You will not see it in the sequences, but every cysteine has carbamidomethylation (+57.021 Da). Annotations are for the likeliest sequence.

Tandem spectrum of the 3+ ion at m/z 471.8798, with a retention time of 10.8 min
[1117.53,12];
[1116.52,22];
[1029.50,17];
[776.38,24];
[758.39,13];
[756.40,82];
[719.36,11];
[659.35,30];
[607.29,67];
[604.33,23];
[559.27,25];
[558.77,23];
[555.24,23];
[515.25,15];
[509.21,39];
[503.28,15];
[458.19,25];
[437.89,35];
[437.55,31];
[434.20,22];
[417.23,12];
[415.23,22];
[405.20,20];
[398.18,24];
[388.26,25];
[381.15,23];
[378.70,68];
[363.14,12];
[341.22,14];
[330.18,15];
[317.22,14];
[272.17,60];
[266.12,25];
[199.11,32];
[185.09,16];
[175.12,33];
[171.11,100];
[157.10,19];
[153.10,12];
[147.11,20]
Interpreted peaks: 147.11 (y1); 266.12 (b2); 317.22 (y3); 363.14 (b3-H2O); 381.15 (b3); 388.26 (y4); 503.28 (y5); 509.21 (b4); 604.33 (y6); 719.36 (y7); 776.38 (y8)
Leading candidate: HQDQEGDTDAGLK
Confidence in the match: confident
Formula: C56H88N18O25
Calculated monoisotopic mass: 1412.6168 Da
Mass error: +0.5 ppm
From protein: Microtubule-associated protein tau (MAPT, P10636)
Protein's organism: Homo sapiens

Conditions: Origin (species): Homo sapiens. Digestion protease: trypsin. Peptides were fragmented with HCD and the spectra were recorded on Orbitrap Exploris 480.